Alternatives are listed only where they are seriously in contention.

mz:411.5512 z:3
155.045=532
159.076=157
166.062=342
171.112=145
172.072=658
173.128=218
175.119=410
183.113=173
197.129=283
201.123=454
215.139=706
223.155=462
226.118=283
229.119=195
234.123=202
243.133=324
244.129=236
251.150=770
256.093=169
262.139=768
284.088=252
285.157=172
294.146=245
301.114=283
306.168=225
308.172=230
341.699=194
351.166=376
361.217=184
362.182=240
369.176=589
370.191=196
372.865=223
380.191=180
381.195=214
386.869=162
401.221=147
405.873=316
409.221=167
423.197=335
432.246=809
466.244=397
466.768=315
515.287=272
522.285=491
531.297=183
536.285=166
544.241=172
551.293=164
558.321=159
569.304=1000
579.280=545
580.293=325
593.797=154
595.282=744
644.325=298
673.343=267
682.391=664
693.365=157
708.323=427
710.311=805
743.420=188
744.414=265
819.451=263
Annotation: y2+ (262.139) | y4+ (432.246) | y5+ (569.304) | y5++ (285.157) | y6+ (682.391) | y6++ (341.699) | y7+ (819.451) | y8++ (466.768) | y9++ (531.297) | b2+ (172.072) | b3+ (301.114) | y2-H2O+ (244.129) | y5-H2O+ (551.293) | y7-H2O++ (401.221) | y9-H2O++ (522.285) | b2-NH3+ (155.045) | b3-NH3+ (284.088) | p-NH3+++ (405.873) | internal IHG (308.172) | internal EIH-H2O (362.182) | internal EIH (380.191) | internal HGID (423.197)
Best candidate: GNEIHIHGIDK
Posterior probability: 0.99
Lower-ranked matches: nothing close
PTMs: none; Formula: C53H85N17O17; Theoretical neutral mass: 1231.6309 Da; Explained intensity: 39%; Bond coverage: 7 of 10; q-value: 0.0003; Protein: Large ribosomal subunit protein uL6 (rplF, O67565); Position in protein: 131-141; Protein's organism: Aquifex aeolicus

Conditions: Taxon: Aquifex aeolicus. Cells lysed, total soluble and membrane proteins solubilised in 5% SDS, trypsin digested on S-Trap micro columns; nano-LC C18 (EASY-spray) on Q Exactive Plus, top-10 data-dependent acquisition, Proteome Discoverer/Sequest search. The sample: strain: VF5; material: cells; medium: SME mineral medium with thiosulfate under H2/CO2; time: late exponential phase; extract: total protein extract (5% SDS), S-Trap digestion. The proteins had been digested by trypsin. Fragmentation = HCD.